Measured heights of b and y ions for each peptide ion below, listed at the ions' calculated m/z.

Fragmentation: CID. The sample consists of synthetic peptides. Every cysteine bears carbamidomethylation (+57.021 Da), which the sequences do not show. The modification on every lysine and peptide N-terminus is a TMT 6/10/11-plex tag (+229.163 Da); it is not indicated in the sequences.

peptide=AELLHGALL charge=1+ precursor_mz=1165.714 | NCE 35
430.250 15 b2
510.303 4 y5
543.334 28 b3
623.388 1 y6
656.418 55 b4
736.472 3 y7
793.477 47 b5
850.498 32 b6
865.514 3 y8
921.536 79 b7
1034.620 100 b8

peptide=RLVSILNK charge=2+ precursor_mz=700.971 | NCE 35
343.232 6 b4(2+)
376.276 70 y1
386.271 46 b1
399.774 2 b5(2+)
402.263 3 y5(2+)
456.316 6 b6(2+)
490.319 42 y2
499.355 12 b2
513.337 27 b7(2+)
598.424 25 b3
603.403 55 y3
685.456 41 b4
716.487 18 y4
798.540 19 b5
803.519 59 y5
902.587 48 y6
911.624 29 b6
1015.671 100 y7
1025.667 50 b7

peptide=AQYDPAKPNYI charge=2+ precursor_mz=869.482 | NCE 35
301.207 3 b1
429.266 6 b2
506.261 4 y4
592.329 4 b3
616.856 45 b7(2+)
665.382 1 b8(2+)
707.356 100 b4
722.403 11 b9(2+)
803.935 13 b10(2+)
804.409 12 b5
863.519 2 y5
875.446 2 b6
1031.609 77 y7
1146.636 5 y8
1232.704 11 b7
1309.699 3 y9
1437.758 2 y10

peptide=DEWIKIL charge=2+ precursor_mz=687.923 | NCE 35
345.197 17 b1
474.240 21 b2
565.834 100 b5(2+)
602.444 21 y3
622.376 68 b6(2+)
660.319 20 b3
715.528 11 y4
773.403 16 b4
901.607 22 y5
1030.650 13 y6

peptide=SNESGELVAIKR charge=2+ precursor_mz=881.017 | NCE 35
317.202 19 b1
431.245 25 b2
464.829 17 y6(2+)
532.377 42 y2
560.288 58 b3
601.377 44 y9(2+)
645.461 22 y3
647.320 25 b4
665.898 8 y10(2+)
704.341 14 b5
716.498 86 y4
722.920 22 y11(2+)
793.961 44 b11(2+)
815.566 36 y5
833.384 64 b6
928.651 42 y6
946.468 42 b7
1045.536 47 b8
1057.693 14 y7
1114.715 36 y8
1116.573 31 b9
1201.747 100 y9
1229.657 19 b10
1330.789 17 y10
1444.832 14 y11
1586.915 75 b11

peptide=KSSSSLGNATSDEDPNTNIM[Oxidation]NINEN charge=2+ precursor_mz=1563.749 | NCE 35
587.428 3 b1
674.460 1 b2
750.309 2 y6
761.492 1 b3
848.524 2 b4
863.393 1 y7
919.463 6 b14(2+)
935.556 4 b5
1025.010 1 b16(2+)
1048.640 6 b6
1105.662 3 b7
1132.556 5 b18(2+)
1189.098 7 b19(2+)
1192.526 1 y10
1219.705 10 b8
1262.615 8 b20(2+)
1289.579 20 y11
1290.742 15 b9
1319.637 10 b21(2+)
1376.179 15 b22(2+)
1391.789 8 b10
1433.200 6 b23(2+)
1478.822 5 b11
1497.722 13 b24(2+)
1533.649 2 y13
1593.848 27 b12
1722.891 10 b13
1836.755 8 y16
1837.918 100 b14

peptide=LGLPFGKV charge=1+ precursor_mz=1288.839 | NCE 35
400.276 4 b2
475.344 2 y2
513.360 15 b3
532.366 9 y3
679.434 2 y4
757.481 12 b5
776.487 100 y5
814.502 5 b6
889.571 9 y6
946.592 50 y7
1171.760 70 b7

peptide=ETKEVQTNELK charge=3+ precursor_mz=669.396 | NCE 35
359.213 15 b1
376.276 36 y1
409.263 11 b3(2+)
460.260 36 b2
473.784 100 b4(2+)
489.360 47 y2
523.318 62 b5(2+)
530.814 4 y7(2+)
587.348 100 b6(2+)
618.402 28 y3
637.871 53 b7(2+)
694.893 55 b8(2+)
732.445 32 y4
759.414 96 b9(2+)
773.964 9 y9(2+)
815.956 32 b10(2+)
817.518 6 b3
824.488 49 y10(2+)
833.493 47 y5
946.561 11 b4
961.552 23 y6
1045.629 9 b5
1060.620 13 y7
1173.688 4 b6
1189.663 4 y8

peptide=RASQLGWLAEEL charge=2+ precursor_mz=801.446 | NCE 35
386.271 3 b1
421.756 2 b6(2+)
514.796 20 b7(2+)
571.338 25 b8(2+)
574.308 2 y5
606.856 30 b9(2+)
671.377 81 b10(2+)
672.399 14 b4
735.899 100 b11(2+)
760.388 1 y6
785.483 9 b5
842.505 6 b6
1028.584 12 b7
1141.668 10 b8
1212.705 6 b9
1341.748 3 b10

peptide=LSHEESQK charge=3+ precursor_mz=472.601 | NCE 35
252.671 5 y2(2+)
284.176 24 b3(2+)
296.187 4 y3(2+)
343.254 4 b1
348.698 38 b4(2+)
360.708 2 y4(2+)
376.276 46 y1
413.219 100 b5(2+)
425.229 17 y5(2+)
430.286 9 b2
456.735 39 b6(2+)
493.759 3 y6(2+)
504.334 19 y2
520.764 8 b7(2+)
537.275 2 y7(2+)
567.345 34 b3
591.366 46 y3
696.388 8 b4
720.409 20 y4
825.430 2 b5
849.452 2 y5
912.462 1 b6